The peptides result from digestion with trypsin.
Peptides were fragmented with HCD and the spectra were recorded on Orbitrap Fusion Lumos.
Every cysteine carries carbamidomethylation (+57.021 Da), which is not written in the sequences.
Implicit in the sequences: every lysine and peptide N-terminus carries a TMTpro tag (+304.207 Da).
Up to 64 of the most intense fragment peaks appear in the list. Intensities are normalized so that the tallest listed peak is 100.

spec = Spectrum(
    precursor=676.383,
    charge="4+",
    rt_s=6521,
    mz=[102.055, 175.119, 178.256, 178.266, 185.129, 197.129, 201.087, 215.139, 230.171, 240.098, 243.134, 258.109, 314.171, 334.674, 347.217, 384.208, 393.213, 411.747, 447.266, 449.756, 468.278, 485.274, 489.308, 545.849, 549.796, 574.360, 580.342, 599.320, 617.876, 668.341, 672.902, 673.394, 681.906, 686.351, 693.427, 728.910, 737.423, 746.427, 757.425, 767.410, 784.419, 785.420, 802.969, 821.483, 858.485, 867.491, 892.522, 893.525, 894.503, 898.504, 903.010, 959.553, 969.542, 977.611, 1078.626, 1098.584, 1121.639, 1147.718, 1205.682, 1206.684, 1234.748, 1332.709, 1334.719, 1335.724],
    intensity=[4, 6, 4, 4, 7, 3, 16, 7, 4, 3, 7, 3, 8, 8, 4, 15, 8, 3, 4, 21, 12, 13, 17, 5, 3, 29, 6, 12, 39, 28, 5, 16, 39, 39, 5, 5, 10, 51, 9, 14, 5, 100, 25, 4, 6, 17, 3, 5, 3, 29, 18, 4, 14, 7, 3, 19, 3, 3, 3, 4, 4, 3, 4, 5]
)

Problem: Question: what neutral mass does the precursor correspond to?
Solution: The expression (m/z − 1.00728) × 4 evaluates to 2701.503 Da.

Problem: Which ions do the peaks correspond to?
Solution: 785.420 = b4 | 746.427 = y11^2+ | 617.876 = y9^2+ | 681.906 = y10^2+ | 686.351 = b3 | 898.504 = b5 | 574.360 = y8^2+ | 668.341 = b3-18 | 802.969 = y12^2+ | 1098.584 = b7 | 903.010 = y14^2+ | 867.491 = y13^2+ | 489.308 = y6^2+ | 201.087 = AE internal | 673.394 = y10-17^2+ | 969.542 = b6 | 767.410 = b4-18 | 599.320 = b2 | 468.278 = b1 | 737.423 = y11-18^2+ | 757.425 = a4 | 314.171 = IAE internal | 243.134 = EL internal | 215.139 = EL-28 internal | 185.129 = IA internal | 977.611 = y6 | 175.119 = y1 | 858.485 = y13-18^2+ | 545.849 = y7^2+ | 672.902 = y10-18^2+ | 1234.748 = y9 | 959.553 = y15^2+ | 102.055 = imm. E | 240.098 = EQ-18 internal | 1147.718 = y8 | 894.503 = y14-17^2+ | 258.109 = EQ internal

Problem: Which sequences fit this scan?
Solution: {"YMSVIAELEQSGLGAELKR": "99%"}

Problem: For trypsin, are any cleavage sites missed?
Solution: After K18; 1 in total.